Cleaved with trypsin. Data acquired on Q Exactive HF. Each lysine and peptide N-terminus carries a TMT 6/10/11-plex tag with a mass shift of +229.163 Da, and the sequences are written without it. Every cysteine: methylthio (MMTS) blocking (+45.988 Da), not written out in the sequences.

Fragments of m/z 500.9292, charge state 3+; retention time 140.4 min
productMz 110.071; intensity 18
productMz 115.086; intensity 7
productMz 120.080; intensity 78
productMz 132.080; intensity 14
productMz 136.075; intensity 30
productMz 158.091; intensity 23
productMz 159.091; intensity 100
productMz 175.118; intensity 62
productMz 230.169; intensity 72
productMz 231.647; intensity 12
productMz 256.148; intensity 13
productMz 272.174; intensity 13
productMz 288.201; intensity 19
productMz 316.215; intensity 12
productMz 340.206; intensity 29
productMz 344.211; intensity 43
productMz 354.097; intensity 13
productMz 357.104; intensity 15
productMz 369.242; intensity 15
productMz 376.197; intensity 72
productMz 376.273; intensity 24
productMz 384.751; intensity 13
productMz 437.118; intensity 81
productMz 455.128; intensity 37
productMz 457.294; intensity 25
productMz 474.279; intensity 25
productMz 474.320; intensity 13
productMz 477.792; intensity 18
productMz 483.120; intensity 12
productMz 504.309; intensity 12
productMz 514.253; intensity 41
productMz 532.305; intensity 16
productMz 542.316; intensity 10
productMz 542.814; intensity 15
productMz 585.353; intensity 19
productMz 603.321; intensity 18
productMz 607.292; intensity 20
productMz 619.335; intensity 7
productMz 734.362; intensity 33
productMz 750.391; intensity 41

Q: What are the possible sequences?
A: RYSDFEWLR
Match probability: 99%
Runners-up: -

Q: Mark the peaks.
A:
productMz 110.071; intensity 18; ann unassigned
productMz 115.086; intensity 7; ann unassigned
productMz 120.080; intensity 78; ann imm F
productMz 132.080; intensity 14; ann unassigned
productMz 136.075; intensity 30; ann imm Y
productMz 158.091; intensity 23; ann y1-NH3
productMz 159.091; intensity 100; ann imm W
productMz 175.118; intensity 62; ann y1
productMz 230.169; intensity 72; ann cleaved tag
productMz 231.647; intensity 12; ann unassigned
productMz 256.148; intensity 13; ann unassigned
productMz 272.174; intensity 13; ann unassigned
productMz 288.201; intensity 19; ann y2
productMz 316.215; intensity 12; ann unassigned
productMz 340.206; intensity 29; ann unassigned
productMz 344.211; intensity 43; ann unassigned
productMz 354.097; intensity 13; ann unassigned
productMz 357.104; intensity 15; ann unassigned
productMz 369.242; intensity 15; ann unassigned
productMz 376.197; intensity 72; ann b4 2+
productMz 376.273; intensity 24; ann unassigned
productMz 384.751; intensity 13; ann unassigned
productMz 437.118; intensity 81; ann unassigned
productMz 455.128; intensity 37; ann unassigned
productMz 457.294; intensity 25; ann unassigned
productMz 474.279; intensity 25; ann y3
productMz 474.320; intensity 13; ann unassigned
productMz 477.792; intensity 18; ann unassigned
productMz 483.120; intensity 12; ann unassigned
productMz 504.309; intensity 12; ann unassigned
productMz 514.253; intensity 41; ann b6 2+
productMz 532.305; intensity 16; ann b2-NH3
productMz 542.316; intensity 10; ann unassigned
productMz 542.814; intensity 15; ann unassigned
productMz 585.353; intensity 19; ann unassigned
productMz 603.321; intensity 18; ann y4
productMz 607.292; intensity 20; ann b7 2+
productMz 619.335; intensity 7; ann b3-NH3
productMz 734.362; intensity 33; ann b4-NH3
productMz 750.391; intensity 41; ann y5

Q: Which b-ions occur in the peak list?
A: b4, b6 and b7.

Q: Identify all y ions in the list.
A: y1, y2, y3, y4 and y5.

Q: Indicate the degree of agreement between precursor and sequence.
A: Error in ppm: -4.4 (calculated m/z 500.9314).

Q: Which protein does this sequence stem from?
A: Sorting nexin-3 (Snx3, O70492, Mus musculus), residues 70 to 78; the same sequence is also encoded elsewhere (other genes: 1).